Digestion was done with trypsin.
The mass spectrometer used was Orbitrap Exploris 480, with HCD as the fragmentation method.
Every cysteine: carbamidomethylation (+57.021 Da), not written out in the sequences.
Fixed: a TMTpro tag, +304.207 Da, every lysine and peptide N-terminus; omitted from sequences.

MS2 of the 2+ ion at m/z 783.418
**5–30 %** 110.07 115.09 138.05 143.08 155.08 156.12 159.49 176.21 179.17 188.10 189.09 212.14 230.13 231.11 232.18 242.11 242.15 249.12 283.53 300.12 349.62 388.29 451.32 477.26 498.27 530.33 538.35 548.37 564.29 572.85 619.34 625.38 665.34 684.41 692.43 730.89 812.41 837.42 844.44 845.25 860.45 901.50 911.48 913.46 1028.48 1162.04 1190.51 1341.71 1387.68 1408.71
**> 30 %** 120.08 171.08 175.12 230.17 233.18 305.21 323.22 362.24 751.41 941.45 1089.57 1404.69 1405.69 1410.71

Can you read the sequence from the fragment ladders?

The uncharged mass of the precursor at m/z 783.418 (2+) is 1564.821 Da.

y ladder (C-terminus first), start = water + proton (19.018):
y2 538.35: +519.33 = maybe K(+304.21) + S; order not shown
y3 625.38: +87.03 = S
y5 901.50: +276.12 = maybe E + F; order not shown
y7 1089.57: +188.07 = maybe G + M, or S + T; order not shown
Difference between MH+ and the last y ion: 476.26 = maybe D + G, after taking off the terminal +304.21; order not shown

b ions in order from the N-terminus, measured from a proton (1.007):
b1 362.24: +361.23 = G with the terminal +304.21
b2 477.26: +115.02 = D
b3 564.29: +87.03 = S
b4 665.34: +101.05 = T
b5 812.41: +147.07 = F
b6 941.45: +129.04 = E
b7 1028.48: +87.03 = S
Taking water and the last b ion from MH+ leaves 519.34 = maybe K(+304.21) + S; order not shown

Together the steps give GDSTFES[gap 519.33], with each open stretch written as its mass.

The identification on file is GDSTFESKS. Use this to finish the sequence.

519.33 Da is K(tmtpro)S, whose residues add up to 519.334.
Total: 1564.823 Da calculated, 1564.821 Da from the precursor.

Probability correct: 99%
Annotated peaks:
* 120.08 = imm(F)
* 305.21 = cleaved tag
* 362.24 = b1
* 477.26 = b2
* 538.35 = y2
* 564.29 = b3
* 625.38 = y3
* 665.34 = b4
* 730.89 = b8 2+
* 812.41 = b5
* 901.50 = y5
* 913.46 = a6
* 941.45 = b6
* 1028.48 = b7
* 1089.57 = y7